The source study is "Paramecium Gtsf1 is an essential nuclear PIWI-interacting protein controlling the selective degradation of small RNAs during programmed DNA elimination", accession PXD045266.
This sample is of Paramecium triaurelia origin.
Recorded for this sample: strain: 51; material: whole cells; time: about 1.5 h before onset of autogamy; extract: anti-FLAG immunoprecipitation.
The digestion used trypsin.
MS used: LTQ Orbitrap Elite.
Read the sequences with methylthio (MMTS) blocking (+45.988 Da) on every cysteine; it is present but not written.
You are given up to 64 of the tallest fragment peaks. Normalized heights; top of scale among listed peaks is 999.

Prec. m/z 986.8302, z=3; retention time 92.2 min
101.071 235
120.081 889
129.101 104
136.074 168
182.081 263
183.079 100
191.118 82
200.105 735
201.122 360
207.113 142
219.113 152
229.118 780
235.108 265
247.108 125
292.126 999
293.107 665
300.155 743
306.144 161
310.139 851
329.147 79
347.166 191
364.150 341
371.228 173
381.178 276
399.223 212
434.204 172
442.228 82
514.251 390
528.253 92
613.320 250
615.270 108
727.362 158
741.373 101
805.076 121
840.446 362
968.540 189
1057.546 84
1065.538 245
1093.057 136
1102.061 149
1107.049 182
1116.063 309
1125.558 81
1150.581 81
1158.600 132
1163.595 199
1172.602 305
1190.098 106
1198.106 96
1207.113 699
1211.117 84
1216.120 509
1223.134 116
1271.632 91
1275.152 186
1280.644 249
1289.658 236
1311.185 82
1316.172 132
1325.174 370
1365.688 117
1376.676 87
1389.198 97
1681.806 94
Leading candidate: VEAVDVNLKPASTFTNEKGETISFAQY
Confidence: almost certain
Modified residues: none
Elemental formula: C132H204N32O45
Intensity explained: 74%
Bond coverage: 15 of 26
Specificity: one end was not made by the enzyme
Peak labels:
mz,ion
101.071,imm Q
120.081,imm F
136.074,imm Y
182.081,y1
191.118,int. FA-CO
200.105,int. AQ
201.122,a2
207.113,int. SF-CO
219.113,int. FA
229.118,b2
235.108,int. SF
300.155,b3
306.144,int. SFA
310.139,y2
329.147,int. DVN
364.150,y3-NH3
371.228,a4
381.178,y3
399.223,b4
434.204,int. SFAQ
442.228,int. DVNL
514.251,b5
613.320,b6
727.362,b7
840.446,b8
968.540,b9
1065.538,b20 2+
1107.049,b21-H2O 2+
1116.063,b21 2+
1125.558,y10-H2O
1163.595,b22-H2O 2+
1172.602,b22 2+
1207.113,b23-H2O 2+
1216.120,b23 2+
1271.632,y23-H2O 2+
1289.658,b24 2+
1316.172,b25-H2O 2+
1325.174,b25 2+
1365.688,y25 2+
1389.198,b26 2+